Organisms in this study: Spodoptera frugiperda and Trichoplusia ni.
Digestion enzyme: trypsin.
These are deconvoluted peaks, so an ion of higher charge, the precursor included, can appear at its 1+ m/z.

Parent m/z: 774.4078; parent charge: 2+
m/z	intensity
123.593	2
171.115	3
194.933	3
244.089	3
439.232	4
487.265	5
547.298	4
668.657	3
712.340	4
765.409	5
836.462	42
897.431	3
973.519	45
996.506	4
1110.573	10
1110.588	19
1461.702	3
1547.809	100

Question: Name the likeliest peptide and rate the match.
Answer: (-17.03)-QVVQHHGQVIYTR
Probability correct: 99%

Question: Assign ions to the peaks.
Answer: 439.232 is y3, 836.462 is y7, 973.519 is y8, 487.265 is y8 2+, 1110.573 is y9, 712.340 is b6, 897.431 is b8, 996.506 is b9, 765.409 is prec-H2O 2+, 1547.809 is prec

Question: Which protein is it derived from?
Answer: Small ribosomal subunit protein eS25 (RpS25, Q962Q5, Spodoptera frugiperda), residues 98 to 110; the same sequence is also encoded elsewhere (other genes: 2).

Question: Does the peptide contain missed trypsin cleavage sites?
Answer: The peptide contains none.